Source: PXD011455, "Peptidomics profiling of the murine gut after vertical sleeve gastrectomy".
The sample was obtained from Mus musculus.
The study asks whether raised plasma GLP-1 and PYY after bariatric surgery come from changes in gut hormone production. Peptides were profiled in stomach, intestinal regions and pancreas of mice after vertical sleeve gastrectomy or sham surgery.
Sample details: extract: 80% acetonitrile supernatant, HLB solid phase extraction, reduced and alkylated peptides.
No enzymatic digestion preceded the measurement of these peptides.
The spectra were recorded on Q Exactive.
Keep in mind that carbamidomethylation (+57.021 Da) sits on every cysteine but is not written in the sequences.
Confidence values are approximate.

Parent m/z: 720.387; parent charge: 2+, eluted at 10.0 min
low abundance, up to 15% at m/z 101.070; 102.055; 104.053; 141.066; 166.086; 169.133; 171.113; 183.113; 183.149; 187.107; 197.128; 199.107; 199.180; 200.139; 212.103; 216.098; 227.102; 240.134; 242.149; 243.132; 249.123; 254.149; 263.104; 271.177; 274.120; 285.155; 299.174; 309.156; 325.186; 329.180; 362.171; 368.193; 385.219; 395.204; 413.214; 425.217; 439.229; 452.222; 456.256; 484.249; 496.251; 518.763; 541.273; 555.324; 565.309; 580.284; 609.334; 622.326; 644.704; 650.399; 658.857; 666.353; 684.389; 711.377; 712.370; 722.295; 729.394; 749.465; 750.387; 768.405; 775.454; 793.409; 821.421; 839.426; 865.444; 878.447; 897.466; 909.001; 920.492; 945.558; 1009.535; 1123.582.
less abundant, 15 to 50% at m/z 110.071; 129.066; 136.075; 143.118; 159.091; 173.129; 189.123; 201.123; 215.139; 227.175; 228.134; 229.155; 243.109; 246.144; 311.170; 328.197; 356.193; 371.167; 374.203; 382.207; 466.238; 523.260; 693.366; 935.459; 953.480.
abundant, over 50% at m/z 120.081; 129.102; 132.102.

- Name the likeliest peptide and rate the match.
  GAGGLGAGGLGAGGLGAGGL
Assignment confidence: 0.99
Alternative assignments: none

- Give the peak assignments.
  101.07 → a_2
129.07 → b_2
132.10 → y_1
171.11 → y_2-H2O
189.12 → y_2
228.13 → y_3-H2O
242.15 → int. LGA
243.11 → b_4
246.14 → y_3
285.16 → int. GGLG
299.17 → y_4-H2O
328.20 → a_5
356.19 → b_5
374.20 → y_5
385.22 → a_6
395.20 → b_6-H2O
413.21 → b_6
456.26 → a_7
466.24 → b_7-H2O
484.25 → b_7
523.26 → b_8-H2O
541.27 → b_8
580.28 → b_9-H2O
693.37 → b_10-H2O
711.38 → b_10
729.39 → y_10
750.39 → b_11-H2O
768.41 → b_11
821.42 → b_12-H2O
878.45 → b_13-H2O
935.46 → b_14-H2O
953.48 → b_14
1123.58 → b_16

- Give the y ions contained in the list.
  y1, y2, y3, y5 and y10.

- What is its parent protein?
  Elastin (Eln, P54320), residues 731 to 750; the same sequence is also encoded elsewhere (other genes: 1).

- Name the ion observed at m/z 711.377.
  m/z 711.377 is b_10: the first 10 residues (GAGGLGAGGL), charge 1+.